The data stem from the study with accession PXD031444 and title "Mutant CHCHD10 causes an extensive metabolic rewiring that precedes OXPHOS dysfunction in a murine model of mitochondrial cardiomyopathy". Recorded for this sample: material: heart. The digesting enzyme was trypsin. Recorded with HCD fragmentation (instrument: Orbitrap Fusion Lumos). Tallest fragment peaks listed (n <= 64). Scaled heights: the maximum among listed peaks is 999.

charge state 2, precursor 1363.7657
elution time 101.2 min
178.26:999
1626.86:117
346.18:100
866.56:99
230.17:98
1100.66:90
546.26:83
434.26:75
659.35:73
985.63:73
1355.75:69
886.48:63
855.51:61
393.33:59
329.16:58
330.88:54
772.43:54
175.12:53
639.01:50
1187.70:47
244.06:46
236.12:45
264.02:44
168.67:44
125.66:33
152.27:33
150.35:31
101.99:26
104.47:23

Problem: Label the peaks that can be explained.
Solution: 175.12 (y1 +R); 346.18 (y3 +NG); 546.26 (y5 +AE); 659.35 (y6 +L); 772.43 (y7 +L); 886.48 (y8 +N); 1626.86 (y15); 434.26 (b1 +[+304.2071]-E); 866.56 (b2 +K[+304.2071]); 1100.66 (b4 +FS); 855.51 (b10^2); 329.16 (y3-NH3); 985.63 (a3)

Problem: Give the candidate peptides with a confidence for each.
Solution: {"[+304.2071]-EK[+304.2071]FSPLTANLMNLLAENGR": 0.99}